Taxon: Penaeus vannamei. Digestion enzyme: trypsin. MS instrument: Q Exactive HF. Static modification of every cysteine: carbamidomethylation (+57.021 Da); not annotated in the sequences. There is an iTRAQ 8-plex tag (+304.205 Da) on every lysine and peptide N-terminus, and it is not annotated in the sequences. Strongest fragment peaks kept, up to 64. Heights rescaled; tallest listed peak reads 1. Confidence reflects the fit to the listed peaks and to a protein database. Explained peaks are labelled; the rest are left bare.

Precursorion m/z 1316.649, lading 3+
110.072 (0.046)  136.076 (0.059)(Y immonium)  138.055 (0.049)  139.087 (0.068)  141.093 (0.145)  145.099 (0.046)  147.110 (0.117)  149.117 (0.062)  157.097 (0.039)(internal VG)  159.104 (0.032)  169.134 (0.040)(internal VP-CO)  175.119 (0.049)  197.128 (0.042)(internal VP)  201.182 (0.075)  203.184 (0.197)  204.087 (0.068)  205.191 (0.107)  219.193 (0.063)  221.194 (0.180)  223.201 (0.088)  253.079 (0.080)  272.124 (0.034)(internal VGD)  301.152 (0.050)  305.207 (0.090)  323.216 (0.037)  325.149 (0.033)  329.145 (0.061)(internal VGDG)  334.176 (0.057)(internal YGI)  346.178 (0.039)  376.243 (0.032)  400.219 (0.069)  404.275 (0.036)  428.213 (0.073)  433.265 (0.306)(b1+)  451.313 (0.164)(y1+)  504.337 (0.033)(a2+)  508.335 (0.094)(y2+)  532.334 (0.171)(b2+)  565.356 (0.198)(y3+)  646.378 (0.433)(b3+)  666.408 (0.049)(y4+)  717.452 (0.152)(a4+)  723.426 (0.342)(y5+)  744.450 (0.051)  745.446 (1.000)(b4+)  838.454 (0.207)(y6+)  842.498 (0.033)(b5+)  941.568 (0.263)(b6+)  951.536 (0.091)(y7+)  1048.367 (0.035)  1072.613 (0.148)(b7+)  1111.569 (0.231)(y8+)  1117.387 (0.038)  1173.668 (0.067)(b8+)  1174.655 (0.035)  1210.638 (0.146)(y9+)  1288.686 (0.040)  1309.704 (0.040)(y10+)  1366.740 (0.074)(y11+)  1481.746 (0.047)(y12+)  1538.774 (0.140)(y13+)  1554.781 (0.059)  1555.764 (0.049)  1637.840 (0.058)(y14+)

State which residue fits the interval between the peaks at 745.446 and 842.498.
Measured gap 97.052 versus residue mass 97.053: a match to proline (P).

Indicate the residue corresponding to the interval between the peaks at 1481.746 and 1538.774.
Measured gap 57.028 versus residue mass 57.021: a match to glycine (G).

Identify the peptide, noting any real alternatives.
QVNVPVMTNNDCDSVYGIVGDGVVCIDGTGGK 99%